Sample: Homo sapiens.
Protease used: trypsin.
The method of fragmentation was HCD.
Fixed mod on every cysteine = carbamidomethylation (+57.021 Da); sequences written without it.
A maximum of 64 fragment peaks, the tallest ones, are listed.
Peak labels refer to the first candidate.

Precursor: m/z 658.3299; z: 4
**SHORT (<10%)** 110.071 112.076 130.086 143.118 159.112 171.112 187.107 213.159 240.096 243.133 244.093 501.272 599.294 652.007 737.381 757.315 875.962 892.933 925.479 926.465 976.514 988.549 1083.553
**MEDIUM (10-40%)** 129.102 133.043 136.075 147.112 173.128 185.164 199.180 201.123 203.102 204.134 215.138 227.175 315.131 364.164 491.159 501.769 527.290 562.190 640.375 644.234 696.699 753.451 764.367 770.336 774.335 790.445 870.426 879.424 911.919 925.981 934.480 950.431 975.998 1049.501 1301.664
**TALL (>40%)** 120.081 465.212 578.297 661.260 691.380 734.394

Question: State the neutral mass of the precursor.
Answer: First m/z − 1.00728, then × 4: 2629.290 Da.

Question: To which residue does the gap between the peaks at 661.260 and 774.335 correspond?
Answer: Delta = 113.075; match: leucine or isoleucine (L/I) (residue mass 113.084).

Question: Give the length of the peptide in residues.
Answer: 24 residues long.

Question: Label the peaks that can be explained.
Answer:
m/z 147.112: y1+
m/z 204.134: y2+
m/z 364.164: y3+
m/z 465.212: y4+
m/z 578.297: y5+
m/z 691.380: y6+
m/z 790.445: y7+
m/z 988.549: y9+
m/z 1301.664: y12+
m/z 491.159: b4+
m/z 562.190: b5+
m/z 661.260: b6+
m/z 774.335: b7+
m/z 764.367: b14++
m/z 1083.553: b20++
m/z 129.102: y1-H2O+
m/z 130.086: y1-NH3+
m/z 187.107: y2-NH3+
m/z 976.514: y18-H2O++
m/z 644.234: b6-NH3+
m/z 757.315: b7-NH3+
m/z 911.919: b17-H2O++
m/z 133.043: a1+
m/z 143.118: internal-AV-CO
m/z 171.112: internal-AV
m/z 173.128: internal-TV-CO
m/z 185.164: internal-VL-CO
m/z 199.180: internal-LI-CO
m/z 201.123: internal-TV
m/z 213.159: internal-VL
m/z 215.138: internal-IT
m/z 227.175: internal-LI
m/z 244.093: internal-NE
m/z 315.131: internal-NEA
m/z 110.071: immonium H
m/z 120.081: immonium F

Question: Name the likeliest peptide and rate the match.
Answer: CSNEAVLVATFHPTDPTVLITCGK
Estimated confidence: firm
Also possible: n/a

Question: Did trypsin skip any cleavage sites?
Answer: Zero missed sites.

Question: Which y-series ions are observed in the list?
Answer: y1, y2, y3, y4, y5, y6, y7, y9 and y12.

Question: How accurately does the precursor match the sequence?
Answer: The calculated value is m/z 658.3293, and the resulting error is +0.9 ppm.